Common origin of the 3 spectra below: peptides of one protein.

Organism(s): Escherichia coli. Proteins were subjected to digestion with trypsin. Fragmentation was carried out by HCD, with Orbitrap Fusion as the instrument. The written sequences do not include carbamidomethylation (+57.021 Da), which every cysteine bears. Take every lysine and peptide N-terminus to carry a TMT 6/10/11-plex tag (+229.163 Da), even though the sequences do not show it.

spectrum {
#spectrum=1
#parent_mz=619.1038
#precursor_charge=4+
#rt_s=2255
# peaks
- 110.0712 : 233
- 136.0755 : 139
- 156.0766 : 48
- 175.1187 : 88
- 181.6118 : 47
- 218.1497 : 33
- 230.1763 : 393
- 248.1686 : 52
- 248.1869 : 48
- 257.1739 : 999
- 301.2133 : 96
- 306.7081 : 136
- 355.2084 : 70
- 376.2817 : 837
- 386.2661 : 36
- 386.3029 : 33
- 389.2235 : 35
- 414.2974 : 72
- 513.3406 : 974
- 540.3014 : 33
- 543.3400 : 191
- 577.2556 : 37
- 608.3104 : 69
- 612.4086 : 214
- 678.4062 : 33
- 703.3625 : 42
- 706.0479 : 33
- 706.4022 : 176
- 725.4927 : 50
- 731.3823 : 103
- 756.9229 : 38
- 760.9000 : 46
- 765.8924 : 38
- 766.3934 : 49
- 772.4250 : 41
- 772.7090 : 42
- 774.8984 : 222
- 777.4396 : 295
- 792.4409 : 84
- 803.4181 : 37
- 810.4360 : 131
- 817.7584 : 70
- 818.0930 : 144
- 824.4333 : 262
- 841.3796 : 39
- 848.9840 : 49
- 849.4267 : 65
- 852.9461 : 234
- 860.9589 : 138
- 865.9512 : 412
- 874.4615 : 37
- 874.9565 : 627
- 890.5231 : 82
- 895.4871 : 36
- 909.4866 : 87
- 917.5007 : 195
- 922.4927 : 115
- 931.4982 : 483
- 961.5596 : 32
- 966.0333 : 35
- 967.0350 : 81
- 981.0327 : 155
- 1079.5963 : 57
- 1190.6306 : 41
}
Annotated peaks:
* 110.0712 = Imm-H
* 136.0755 = Imm-Y
* 257.1739 = y2^2
* 301.2133 = b1
* 306.7081 = y3^2
* 376.2817 = y1
* 386.3029 = a2
* 414.2974 = b2
* 513.3406 = y2
* 543.3400 = b3
* 612.4086 = y3
* 678.4062 = a4
* 706.4022 = b4
* 725.4927 = y4
* 731.3823 = b11^2
* 756.9229 = y11^2
* 765.8924 = b12-H2O^2
* 766.3934 = b12-NH3^2
* 774.8984 = b12^2
* 777.4396 = b5
* 792.4409 = y12^2
* 824.4333 = b13^2
* 848.9840 = y13^2
* 865.9512 = b14-H2O^2
* 874.9565 = b14^2
* 890.5231 = b6
* 922.4927 = b15-H2O^2
* 931.4982 = b15^2
* 961.5596 = b7
* 966.0333 = y15^2
* 981.0327 = b16^2
* 1190.6306 = b9
Putative IDs:
1. AIEYAIANDRDSVTLVHK: almost certain, 99%

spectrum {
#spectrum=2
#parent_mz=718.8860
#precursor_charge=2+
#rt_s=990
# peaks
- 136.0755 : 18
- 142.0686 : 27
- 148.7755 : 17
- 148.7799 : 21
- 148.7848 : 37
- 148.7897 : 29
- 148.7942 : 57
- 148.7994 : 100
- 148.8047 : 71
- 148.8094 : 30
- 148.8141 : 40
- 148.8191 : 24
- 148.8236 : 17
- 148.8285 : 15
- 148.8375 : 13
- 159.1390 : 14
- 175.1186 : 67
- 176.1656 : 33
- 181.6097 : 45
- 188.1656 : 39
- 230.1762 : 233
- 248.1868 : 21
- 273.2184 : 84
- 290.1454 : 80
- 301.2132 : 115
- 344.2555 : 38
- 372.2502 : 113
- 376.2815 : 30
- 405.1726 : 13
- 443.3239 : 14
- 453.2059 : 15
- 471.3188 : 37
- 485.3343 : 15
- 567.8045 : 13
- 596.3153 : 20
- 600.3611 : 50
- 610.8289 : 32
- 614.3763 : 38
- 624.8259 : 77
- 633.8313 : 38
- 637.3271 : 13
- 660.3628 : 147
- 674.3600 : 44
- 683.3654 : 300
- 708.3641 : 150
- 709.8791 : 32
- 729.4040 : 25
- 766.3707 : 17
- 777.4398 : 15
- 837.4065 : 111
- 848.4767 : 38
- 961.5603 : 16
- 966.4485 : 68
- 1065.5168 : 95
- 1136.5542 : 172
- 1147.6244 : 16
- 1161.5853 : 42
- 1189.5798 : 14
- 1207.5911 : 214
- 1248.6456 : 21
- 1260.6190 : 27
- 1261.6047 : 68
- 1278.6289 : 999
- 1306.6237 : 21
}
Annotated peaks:
* 136.0755 = Imm-Y
* 175.1186 = y1
* 290.1454 = y2
* 301.2132 = b1
* 344.2555 = a2
* 372.2502 = b2
* 405.1726 = y3
* 485.3343 = b3
* 614.3763 = b4
* 709.8791 = precursor-H2O^2
* 777.4398 = b5
* 848.4767 = b6
* 961.5603 = b7
* 1065.5168 = y9
* 1136.5542 = y10
* 1147.6244 = b9
Putative IDs:
1. AAIEYAIAN(+0.98)DR: almost certain, 99%

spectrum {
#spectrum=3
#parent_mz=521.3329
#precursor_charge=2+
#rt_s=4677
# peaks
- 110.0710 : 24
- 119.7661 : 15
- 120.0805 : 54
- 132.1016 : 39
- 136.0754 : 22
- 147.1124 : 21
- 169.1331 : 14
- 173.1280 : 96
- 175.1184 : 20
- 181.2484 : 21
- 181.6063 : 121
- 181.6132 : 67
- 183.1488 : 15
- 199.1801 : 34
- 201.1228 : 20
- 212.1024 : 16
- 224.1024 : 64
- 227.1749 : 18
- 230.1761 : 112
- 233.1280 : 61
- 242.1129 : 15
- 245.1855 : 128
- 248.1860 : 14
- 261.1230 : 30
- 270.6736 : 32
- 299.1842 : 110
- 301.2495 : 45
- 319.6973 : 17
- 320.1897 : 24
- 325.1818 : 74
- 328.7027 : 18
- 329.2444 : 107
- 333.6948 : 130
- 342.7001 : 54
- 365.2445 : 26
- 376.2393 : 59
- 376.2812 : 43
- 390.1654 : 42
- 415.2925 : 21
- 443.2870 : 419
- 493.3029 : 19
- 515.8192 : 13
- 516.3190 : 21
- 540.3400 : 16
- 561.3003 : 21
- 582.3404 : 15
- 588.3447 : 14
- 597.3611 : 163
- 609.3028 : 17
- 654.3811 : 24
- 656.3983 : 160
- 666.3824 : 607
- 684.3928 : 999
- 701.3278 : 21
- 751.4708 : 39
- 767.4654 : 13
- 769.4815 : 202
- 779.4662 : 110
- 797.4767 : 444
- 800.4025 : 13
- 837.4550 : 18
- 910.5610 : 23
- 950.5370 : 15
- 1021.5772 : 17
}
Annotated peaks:
* 132.1016 = y1
* 173.1280 = internal SI-CO
* 201.1228 = internal SI
* 212.1024 = internal NP
* 227.1749 = y2-H2O
* 245.1855 = y2
* 301.2495 = a1
* 329.2444 = b1
* 415.2925 = a2
* 443.2870 = b2
* 540.3400 = b3
* 597.3611 = b4
* 656.3983 = a5
* 666.3824 = b5-H2O
* 684.3928 = b5
* 769.4815 = a6
* 779.4662 = b6-H2O
* 797.4767 = b6
* 910.5610 = b7
Putative IDs:
1. VNPGSIIL: almost certain, 99%

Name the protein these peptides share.
Isocitrate dehydrogenase [NADP] (icd, P08200).

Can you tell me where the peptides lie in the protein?
AAIEYAIANDR (212-222), AIEYAIANDRDSVTLVHK (213-230), VNPGSIIL (351-358).

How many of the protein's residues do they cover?
Sequence coverage is 6% (27 of 416 residues).